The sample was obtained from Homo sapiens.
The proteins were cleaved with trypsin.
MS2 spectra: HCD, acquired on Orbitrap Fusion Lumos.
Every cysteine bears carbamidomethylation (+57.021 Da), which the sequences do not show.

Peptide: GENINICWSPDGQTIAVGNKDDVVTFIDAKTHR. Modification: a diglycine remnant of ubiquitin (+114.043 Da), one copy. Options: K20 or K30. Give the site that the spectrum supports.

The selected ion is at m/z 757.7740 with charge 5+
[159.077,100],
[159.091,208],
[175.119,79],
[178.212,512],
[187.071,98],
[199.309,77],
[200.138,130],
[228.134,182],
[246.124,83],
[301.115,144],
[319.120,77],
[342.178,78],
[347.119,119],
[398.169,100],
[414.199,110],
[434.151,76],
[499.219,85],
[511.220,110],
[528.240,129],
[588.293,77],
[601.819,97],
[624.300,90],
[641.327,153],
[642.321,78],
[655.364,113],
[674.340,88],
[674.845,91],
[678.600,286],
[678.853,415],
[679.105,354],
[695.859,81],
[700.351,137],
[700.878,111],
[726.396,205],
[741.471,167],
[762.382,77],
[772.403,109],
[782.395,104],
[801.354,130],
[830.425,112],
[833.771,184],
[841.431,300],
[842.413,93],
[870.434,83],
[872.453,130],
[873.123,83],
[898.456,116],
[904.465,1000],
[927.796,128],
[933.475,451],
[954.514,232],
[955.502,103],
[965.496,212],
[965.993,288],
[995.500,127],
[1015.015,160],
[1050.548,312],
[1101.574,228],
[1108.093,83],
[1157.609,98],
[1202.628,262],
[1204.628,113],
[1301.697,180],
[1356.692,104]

The residue carrying it is K30: GENINICWSPDGQTIAVGNKDDVVTFIDAK[GG]THR. Agreement with y_6 at 841.431, y_7 at 954.514 and y_9 at 1202.628 is found for K30 but not for K20.

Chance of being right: 0.99
Fragment assignments: 175.119 = y_1 | 655.364 = y_4 | 726.396 = y_5 | 841.431 = y_6 | 954.514 = y_7 | 1101.574 = y_8 | 1202.628 = y_9 | 601.819 = y_9++ | 1301.697 = y_10 | 700.878 = y_11++ | 965.496 = y_16++ | 1015.015 = y_17++ | 1050.548 = y_18++ | 1157.609 = y_20++ | 833.771 = y_22+++ | 904.465 = y_24+++ | 933.475 = y_25+++ | 995.500 = y_26+++ | 187.071 = b_2 | 301.115 = b_3 | 414.199 = b_4 | 528.240 = b_5 | 641.327 = b_6 | 801.354 = b_7 | 511.220 = b_5-NH3 | 624.300 = b_6-NH3 | 159.077 = a_2 | 200.138 = internal NI-CO | 228.134 = internal NI | 319.120 = internal CW-CO | 342.178 = internal NIN | 347.119 = internal CW | 398.169 = internal PDGQ | 434.151 = internal CWS | 499.219 = internal PDGQT | 159.091 = imm. W | 965.993 = y_16++ isotope